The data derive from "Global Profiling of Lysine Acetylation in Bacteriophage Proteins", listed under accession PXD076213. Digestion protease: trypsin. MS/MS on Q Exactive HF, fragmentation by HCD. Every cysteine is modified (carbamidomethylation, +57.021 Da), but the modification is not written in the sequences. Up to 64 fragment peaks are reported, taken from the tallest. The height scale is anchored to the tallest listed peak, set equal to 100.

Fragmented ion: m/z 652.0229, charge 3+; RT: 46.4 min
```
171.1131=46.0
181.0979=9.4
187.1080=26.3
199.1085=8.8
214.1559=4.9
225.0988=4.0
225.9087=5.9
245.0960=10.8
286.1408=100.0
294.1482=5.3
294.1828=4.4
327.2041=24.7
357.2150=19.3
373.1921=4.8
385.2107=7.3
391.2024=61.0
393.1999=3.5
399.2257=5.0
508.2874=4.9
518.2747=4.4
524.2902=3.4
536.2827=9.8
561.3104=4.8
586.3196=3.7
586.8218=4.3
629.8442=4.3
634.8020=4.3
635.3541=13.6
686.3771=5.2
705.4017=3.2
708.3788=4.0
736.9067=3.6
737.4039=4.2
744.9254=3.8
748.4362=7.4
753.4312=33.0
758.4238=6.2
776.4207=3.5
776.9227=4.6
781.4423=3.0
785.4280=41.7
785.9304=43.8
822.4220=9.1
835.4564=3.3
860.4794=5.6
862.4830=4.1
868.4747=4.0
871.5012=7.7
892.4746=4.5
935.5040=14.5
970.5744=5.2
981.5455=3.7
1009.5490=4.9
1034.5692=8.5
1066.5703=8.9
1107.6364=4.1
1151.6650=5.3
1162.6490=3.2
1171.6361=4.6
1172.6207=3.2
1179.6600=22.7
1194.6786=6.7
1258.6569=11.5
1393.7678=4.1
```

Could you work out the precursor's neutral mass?
Take the m/z, subtract 1.00728, multiply what remains by 3, and you get 1953.047 Da.

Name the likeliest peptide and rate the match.
GLDVPTISHVINFGLPM[Oxidation]K
P(correct): 0.99

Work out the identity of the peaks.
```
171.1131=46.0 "b(2)"
181.0979=9.4 "int. PT-H2O"
187.1080=26.3 "none"
199.1085=8.8 "int. PT"
214.1559=4.9 "none"
225.0988=4.0 "int. SH"
225.9087=5.9 "none"
245.0960=10.8 "int. PM[Oxidation]"
286.1408=100.0 "b(3)"
294.1482=5.3 "y(2)"
294.1828=4.4 "none"
327.2041=24.7 "y(3)-CH4SO"
357.2150=19.3 "a(4)"
373.1921=4.8 "y(3)-H2O"
385.2107=7.3 "b(4)"
391.2024=61.0 "y(3)"
393.1999=3.5 "none"
399.2257=5.0 "int. PTIS"
508.2874=4.9 "none"
518.2747=4.4 "none"
524.2902=3.4 "none"
536.2827=9.8 "int. PTISH"
561.3104=4.8 "y(5)"
586.3196=3.7 "y(10)++"
586.8218=4.3 "y(10)++ 13C"
629.8442=4.3 "y(11)++"
634.8020=4.3 "none"
635.3541=13.6 "int. PTISHV"
686.3771=5.2 "y(12)++"
705.4017=3.2 "none"
708.3788=4.0 "y(6)"
736.9067=3.6 "y(13)++"
737.4039=4.2 "y(13)++ 13C"
744.9254=3.8 "none"
748.4362=7.4 "none"
753.4312=33.0 "y(14)-CH4SO++"
758.4238=6.2 "y(7)-CH4SO"
776.4207=3.5 "y(14)-H2O++"
776.9227=4.6 "y(14)-NH3++"
781.4423=3.0 "none"
785.4280=41.7 "y(14)++"
785.9304=43.8 "y(14)++ 13C"
822.4220=9.1 "y(7)"
835.4564=3.3 "none"
860.4794=5.6 "y(16)-CH4SO++"
862.4830=4.1 "none"
868.4747=4.0 "none"
871.5012=7.7 "y(8)-CH4SO"
892.4746=4.5 "y(16)++"
935.5040=14.5 "y(8)"
970.5744=5.2 "y(9)-CH4SO"
981.5455=3.7 "none"
1009.5490=4.9 "none"
1034.5692=8.5 "y(9)"
1066.5703=8.9 "none"
1107.6364=4.1 "y(10)-CH4SO"
1151.6650=5.3 "none"
1162.6490=3.2 "none"
1171.6361=4.6 "y(10)"
1172.6207=3.2 "none"
1179.6600=22.7 "none"
1194.6786=6.7 "none"
1258.6569=11.5 "y(11)"
1393.7678=4.1 "b(13)"
```

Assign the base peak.
The peak at m/z 286.1408 belongs to b(3), i.e. the first 3 residues (GLD), charge 1+.

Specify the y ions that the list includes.
y2, y3, y5, y6, y7, y8, y9, y10, y11, y12, y13, y14 and y16.